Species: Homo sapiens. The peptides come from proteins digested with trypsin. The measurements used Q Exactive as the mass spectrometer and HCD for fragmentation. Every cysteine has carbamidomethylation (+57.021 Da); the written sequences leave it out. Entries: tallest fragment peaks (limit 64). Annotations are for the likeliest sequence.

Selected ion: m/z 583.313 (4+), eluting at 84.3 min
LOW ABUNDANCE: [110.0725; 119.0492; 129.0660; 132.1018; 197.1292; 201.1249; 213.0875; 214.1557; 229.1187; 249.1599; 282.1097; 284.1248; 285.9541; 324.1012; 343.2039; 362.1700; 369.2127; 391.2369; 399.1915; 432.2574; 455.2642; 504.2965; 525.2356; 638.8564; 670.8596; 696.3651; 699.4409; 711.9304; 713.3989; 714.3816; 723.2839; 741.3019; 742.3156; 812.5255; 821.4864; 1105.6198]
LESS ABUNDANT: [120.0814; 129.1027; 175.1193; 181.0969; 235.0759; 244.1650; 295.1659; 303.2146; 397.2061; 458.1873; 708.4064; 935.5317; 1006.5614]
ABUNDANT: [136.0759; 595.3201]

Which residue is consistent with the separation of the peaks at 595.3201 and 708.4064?
Measured gap 113.0863 versus residue mass 113.0841: a match to leucine or isoleucine (L/I).

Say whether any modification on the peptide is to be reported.
Yes. On the peptide: oxidation on M8 and oxidation on M10.

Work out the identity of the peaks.
175.1193 is y1 +R, 303.2146 is y2 +K, 432.2574 is y3 +E, 595.3201 is y4 +Y, 708.4064 is y5 +L, 821.4864 is y6 +L, 935.5317 is y7 +N, 1006.5614 is y8 +A, 369.2127 is y9 3+ +V, 713.3989 is b6-H2O, 714.3816 is b6-NH3, 214.1557 is a2, 235.0759 is internal M(ox)S, 362.1700 is internal PYT, 525.2356 is internal YTLM(ox), 136.0759 is immonium Y

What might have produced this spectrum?
QIKPYTLM(ox)SM(ox)VANLLYEKR
Certainty: 0.99